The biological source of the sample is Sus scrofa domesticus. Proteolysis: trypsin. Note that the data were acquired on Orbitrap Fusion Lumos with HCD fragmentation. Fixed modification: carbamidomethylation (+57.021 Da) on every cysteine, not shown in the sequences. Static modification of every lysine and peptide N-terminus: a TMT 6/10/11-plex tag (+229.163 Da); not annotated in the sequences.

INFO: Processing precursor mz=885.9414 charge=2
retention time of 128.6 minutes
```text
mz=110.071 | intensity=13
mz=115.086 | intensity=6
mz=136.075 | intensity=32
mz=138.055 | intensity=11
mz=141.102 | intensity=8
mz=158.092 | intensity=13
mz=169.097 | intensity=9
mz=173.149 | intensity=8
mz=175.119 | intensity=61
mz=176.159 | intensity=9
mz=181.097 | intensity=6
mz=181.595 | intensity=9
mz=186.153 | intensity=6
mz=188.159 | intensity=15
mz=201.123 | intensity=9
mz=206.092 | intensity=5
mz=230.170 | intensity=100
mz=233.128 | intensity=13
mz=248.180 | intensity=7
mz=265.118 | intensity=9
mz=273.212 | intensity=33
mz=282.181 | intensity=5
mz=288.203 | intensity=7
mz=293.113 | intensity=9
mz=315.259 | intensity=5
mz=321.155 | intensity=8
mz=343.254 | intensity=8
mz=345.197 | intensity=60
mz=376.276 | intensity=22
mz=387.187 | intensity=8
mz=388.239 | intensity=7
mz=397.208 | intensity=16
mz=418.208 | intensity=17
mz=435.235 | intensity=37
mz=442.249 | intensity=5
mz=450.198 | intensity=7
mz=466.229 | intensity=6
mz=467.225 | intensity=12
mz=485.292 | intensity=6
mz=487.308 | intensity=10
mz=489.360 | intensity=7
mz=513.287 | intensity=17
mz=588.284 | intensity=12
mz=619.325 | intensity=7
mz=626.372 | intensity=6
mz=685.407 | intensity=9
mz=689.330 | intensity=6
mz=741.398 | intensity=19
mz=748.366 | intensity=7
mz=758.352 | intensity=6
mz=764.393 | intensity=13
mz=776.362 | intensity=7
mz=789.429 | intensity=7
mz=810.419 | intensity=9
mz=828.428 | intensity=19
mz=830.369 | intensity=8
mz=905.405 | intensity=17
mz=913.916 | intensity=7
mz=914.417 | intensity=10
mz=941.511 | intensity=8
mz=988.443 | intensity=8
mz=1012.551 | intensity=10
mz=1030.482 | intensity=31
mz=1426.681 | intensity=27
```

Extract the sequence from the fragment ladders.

Given a precursor m/z of 885.9414 and a charge of 2+, the neutral mass equals 1769.868 Da.

y-ion series, C-terminus onward, starting at 19.018 (water plus a proton):
y1 175.119: +156.101 = R
y3 467.225: +292.106 = possibly E + Y (order not shown)
y ion 830.369: +363.144 = a gap that this step does not resolve
y ion 1030.482: +200.113 = possibly L/I + S, or T + V (order not shown)
y ion 1426.681: +396.199 = a gap that this step does not resolve
The last y ion falls 344.19 short of MH+, which corresponds to D with the terminal +229.16

b series, read from the N-terminus, beginning at a proton (1.007):
b1 345.197: +344.190 = D with the terminal +229.16
b2 442.249: +97.052 = P
b3 513.287: +71.038 = A
b4 626.372: +113.085 = L/I
b5 741.398: +115.026 = D
b6 828.428: +87.030 = S
b7 941.511: +113.083 = L/I
b8 1012.551: +71.040 = A

From b 1012.551, y 467.225 and the neutral mass: 292.11 = possibly E + Y (order not shown)

These steps get as far as DPALDSLA[292.11 Da][292.106 Da]R, leaving the gaps open. L = Leu or Ile.

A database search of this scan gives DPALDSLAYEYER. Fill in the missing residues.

292.11 Da is YE, whose residues add up to 292.106.
292.106 Da is YE, whose residues add up to 292.106.
Calculated mass 1769.867 Da; observed 1769.868 Da.

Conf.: 99%
Assigned peaks:
m/z 230.17: whole tag
m/z 175.12: y1+
m/z 345.20: b1+
m/z 136.08: imm(Y)
m/z 1030.48: y8+
m/z 1426.68: y12+
m/z 741.40: b5+
m/z 828.43: b6+
m/z 513.29: b3+
m/z 397.21: internal PALD
m/z 158.09: y1-NH3+
m/z 467.23: y3+
m/z 1012.55: b8+
m/z 810.42: b6-H2O+
m/z 387.19: internal ALDS
m/z 830.37: y6+
m/z 941.51: b7+
m/z 450.20: y3-NH3+
m/z 626.37: b4+
m/z 485.29: a3+
m/z 442.25: b2+
m/z 282.18: internal PAL